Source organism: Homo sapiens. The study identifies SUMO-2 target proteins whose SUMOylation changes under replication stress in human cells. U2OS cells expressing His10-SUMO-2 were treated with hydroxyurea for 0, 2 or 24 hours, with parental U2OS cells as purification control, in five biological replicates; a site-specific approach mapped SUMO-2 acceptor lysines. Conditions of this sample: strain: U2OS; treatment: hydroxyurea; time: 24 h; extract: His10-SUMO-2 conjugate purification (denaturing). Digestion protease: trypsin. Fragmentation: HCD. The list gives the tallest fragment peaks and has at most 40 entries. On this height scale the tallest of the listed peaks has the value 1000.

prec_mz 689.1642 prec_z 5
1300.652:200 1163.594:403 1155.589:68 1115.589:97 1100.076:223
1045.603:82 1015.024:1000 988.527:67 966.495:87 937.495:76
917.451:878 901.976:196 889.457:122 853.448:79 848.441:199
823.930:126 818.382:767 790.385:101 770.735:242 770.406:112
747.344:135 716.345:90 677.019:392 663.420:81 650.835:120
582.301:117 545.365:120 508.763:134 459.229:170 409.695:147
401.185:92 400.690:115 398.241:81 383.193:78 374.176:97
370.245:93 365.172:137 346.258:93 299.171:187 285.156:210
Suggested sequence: M(+15.99)LRDQSAVVVQGLPEGVAFKHPENYDLATLK
Posterior probability: 90%
Other candidates: none found
Modifications: oxidation on M1; Chemical formula: C153H245N41O47S; Monoisotopic mass: 3440.7762 Da; Explained intensity: 84%; Source protein: General transcription factor II-I (GTF2I, P78347); Protein positions: 141-171; Observed mass: 3440.785 Da; Order not fixed by the main ion series: M1-S6, G16-V17, A18-H21, P22-E23, N24-D26, L27-K31
Fragment matches:
1300.652:200[unknown] 1163.594:403[y10] 1155.589:68[y21-NH3++] 1115.589:97[b10] 1100.076:223[y20++]
1045.603:82[unknown] 1015.024:1000[y18++] 988.527:67[unknown] 966.495:87[y17++] 937.495:76[y8]
917.451:878[b8] 901.976:196[y16++] 889.457:122[a8] 853.448:79[b8-CH4SO] 848.441:199[unknown]
823.930:126[y14++] 818.382:767[b7] 790.385:101[a7] 770.735:242[unknown] 770.406:112[unknown]
747.344:135[b6] 716.345:90[unknown] 677.019:392[y18+++] 663.420:81[unknown] 650.835:120[b12++]
582.301:117[y10++] 545.365:120[y5] 508.763:134[b9++] 459.229:170[b8++] 409.695:147[b7++]
401.185:92[b7-NH3++] 400.690:115[b7-H2O++] 398.241:81[internal-VQGL] 383.193:78[internal-PEGV] 374.176:97[b6++]
370.245:93[unknown] 365.172:137[b6-H2O++] 346.258:93[unknown] 299.171:187[internal-QGL] 285.156:210[internal-VQG]